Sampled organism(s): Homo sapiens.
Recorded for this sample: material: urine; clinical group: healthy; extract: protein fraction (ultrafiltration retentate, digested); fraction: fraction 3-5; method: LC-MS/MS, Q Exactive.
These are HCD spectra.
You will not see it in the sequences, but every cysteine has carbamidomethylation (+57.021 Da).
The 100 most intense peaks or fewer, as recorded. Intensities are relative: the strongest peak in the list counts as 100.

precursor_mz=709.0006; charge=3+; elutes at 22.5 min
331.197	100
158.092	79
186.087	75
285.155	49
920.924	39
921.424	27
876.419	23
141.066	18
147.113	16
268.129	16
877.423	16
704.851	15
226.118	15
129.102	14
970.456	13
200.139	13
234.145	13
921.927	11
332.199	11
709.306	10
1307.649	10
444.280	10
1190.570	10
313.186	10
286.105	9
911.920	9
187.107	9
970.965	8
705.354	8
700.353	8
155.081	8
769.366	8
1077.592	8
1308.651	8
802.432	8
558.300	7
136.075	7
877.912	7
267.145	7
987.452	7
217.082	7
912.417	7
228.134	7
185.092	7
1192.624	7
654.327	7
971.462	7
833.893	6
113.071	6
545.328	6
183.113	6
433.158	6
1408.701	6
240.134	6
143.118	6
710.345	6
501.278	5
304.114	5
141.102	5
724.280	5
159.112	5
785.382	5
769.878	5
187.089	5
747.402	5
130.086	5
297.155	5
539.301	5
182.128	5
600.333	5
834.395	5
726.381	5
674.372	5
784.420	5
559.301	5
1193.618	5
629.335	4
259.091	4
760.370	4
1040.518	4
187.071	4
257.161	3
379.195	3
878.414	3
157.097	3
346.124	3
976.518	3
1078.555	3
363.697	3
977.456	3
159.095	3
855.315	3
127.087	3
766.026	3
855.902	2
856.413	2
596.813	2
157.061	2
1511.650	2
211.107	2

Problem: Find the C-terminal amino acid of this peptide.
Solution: K, lysine.

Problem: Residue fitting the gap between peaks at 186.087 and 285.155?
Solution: The spacing comes out at 99.068. That corresponds to valine (V), residue mass 99.068.

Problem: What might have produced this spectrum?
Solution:
1) NAVSSEETN[+0.9840]DFKQETLPSK (almost certain, 99%)

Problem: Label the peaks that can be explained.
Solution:
147.113,y1
234.145,y2
331.197,y3
444.280,y4
545.328,y5
674.372,y6
802.432,y7
1077.592,y9
539.301,y9 2+
1192.624,y10
596.813,y10 2+
1307.649,y11
654.327,y11 2+
1408.701,y12
704.851,y12 2+
769.366,y13 2+
833.893,y14 2+
920.924,y16 2+
970.456,y17 2+
186.087,b2
285.155,b3
129.102,y1-H2O
130.086,y1-NH3
313.186,y3-H2O
157.097,y3-H2O 2+
784.420,y7-H2O
760.370,y13-H2O 2+
911.920,y16-H2O 2+
267.145,b3-H2O
268.129,b3-NH3
158.092,a2
257.161,a3
159.112,int(VS-CO)
185.092,int(PS)
187.107,int(VS)
217.082,int(SE)
259.091,int(EE)
286.105,int(SSE-H2O)
304.114,int(SSE)
346.124,int(SEE)
433.158,int(SSEE)
159.095,a2 iso1
187.089,b2 iso1
332.199,y3 iso1
705.354,y12 2+ iso1
834.395,y14 2+ iso1
912.417,y16-H2O 2+ iso1
921.424,y16 2+ iso1
921.927,y16 2+ iso2
970.965,y17 2+ iso1
971.462,y17 2+ iso2
1193.618,y10 iso1
1308.651,y11 iso1

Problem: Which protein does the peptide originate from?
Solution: Osteopontin (SPP1, P10451), residues 59 to 77.

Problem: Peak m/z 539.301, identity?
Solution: m/z 539.301 is identified as y9 2+, representing the last 9 residues (FKQETLPSK), charge 2+.

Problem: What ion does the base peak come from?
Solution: m/z 331.197 is due to y3, that is, the last 3 residues (PSK), charge 1+.